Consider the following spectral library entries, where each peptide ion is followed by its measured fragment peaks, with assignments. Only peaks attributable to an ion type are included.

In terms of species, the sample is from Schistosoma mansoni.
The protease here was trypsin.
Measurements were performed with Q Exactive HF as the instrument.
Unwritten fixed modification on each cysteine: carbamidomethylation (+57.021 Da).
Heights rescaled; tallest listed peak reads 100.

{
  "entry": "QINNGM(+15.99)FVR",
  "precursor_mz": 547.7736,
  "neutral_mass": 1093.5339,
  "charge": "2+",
  "mz_array": [84.045, 86.097, 87.055, 120.081, 175.119, 214.155, 224.138, 274.188, 421.257, 561.314, 625.313, 675.358, 739.352, 789.397, 853.395],
  "intensity_array": [15, 62, 7, 18, 39, 27, 5, 5, 8, 18, 19, 30, 7, 100, 9],
  "ion": ["imm(Q-NH3)", "imm(L/I)", "imm(N)", "imm(F)", "y1", "a2", "b2-H2O", "y2", "y3", "y5-CH4SO", "y5", "y6-CH4SO", "y6", "y7-CH4SO", "y7"]
}
Probability correct: 0.99

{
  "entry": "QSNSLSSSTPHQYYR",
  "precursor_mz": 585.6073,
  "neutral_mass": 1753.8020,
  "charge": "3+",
  "mz_array": [136.075, 175.071, 175.118, 198.087, 199.071, 202.082, 216.097, 235.118, 313.113, 338.183, 400.145, 432.212, 501.247, 512.242, 613.281, 629.304, 766.363, 846.394, 863.413, 1051.493, 1138.528, 1225.557],
  "intensity_array": [3, 3, 11, 4, 4, 5, 2, 6, 2, 3, 3, 2, 11, 3, 7, 36, 19, 5, 100, 5, 8, 14],
  "ion": ["imm(Y)", "int. SS", "y1", "b2-H2O", "b2-NH3", "int. SN", "b2", "int. PH", "b3-NH3", "y2", "b4-NH3", "y6²⁺", "y3", "b5-H2O", "y10²⁺", "y4", "y5", "y6-NH3", "y6", "y8", "y9", "y10"]
}
Probability correct: 0.99

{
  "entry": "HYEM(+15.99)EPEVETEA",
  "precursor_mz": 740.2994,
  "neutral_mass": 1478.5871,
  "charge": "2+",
  "mz_array": [102.055, 110.071, 136.076, 201.086, 201.122, 203.102, 213.087, 227.102, 229.117, 231.097, 301.129, 412.161, 577.205, 706.246, 932.342, 1031.408, 1160.449],
  "intensity_array": [19, 21, 5, 30, 5, 11, 7, 9, 6, 28, 18, 8, 8, 77, 100, 43, 36],
  "ion": ["imm(E)", "imm(H)", "imm(Y)", "y2-H2O", "int. EV-CO", "int. ET-CO", "int. ET-H2O", "int. EP", "int. EV", "int. ET", "b2", "b3-H2O", "b4", "b5", "b7", "b8", "b9"]
}
Probability correct: 0.99

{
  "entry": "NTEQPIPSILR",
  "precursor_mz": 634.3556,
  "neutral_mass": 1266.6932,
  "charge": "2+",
  "mz_array": [101.071, 102.055, 173.128, 175.118, 188.103, 198.087, 199.071, 201.123, 216.097, 240.097, 258.108, 288.202, 327.129, 345.140, 568.343, 585.371, 698.452, 777.498, 778.481, 795.507, 905.556, 906.542, 923.564, 1052.608],
  "intensity_array": [1, 6, 3, 6, 3, 3, 3, 2, 12, 4, 2, 2, 5, 3, 4, 30, 4, 2, 2, 100, 2, 6, 15, 10],
  "ion": ["imm(Q)", "imm(E)", "int. SI-CO", "y1", "a2", "b2-H2O", "b2-NH3", "int. SI", "b2", "int. EQ-H2O", "int. EQ", "y2", "b3-H2O", "b3", "y5-NH3", "y5", "y6", "y7-H2O", "y7-NH3", "y7", "y8-H2O", "y8-NH3", "y8", "y9"]
}
Probability correct: 0.99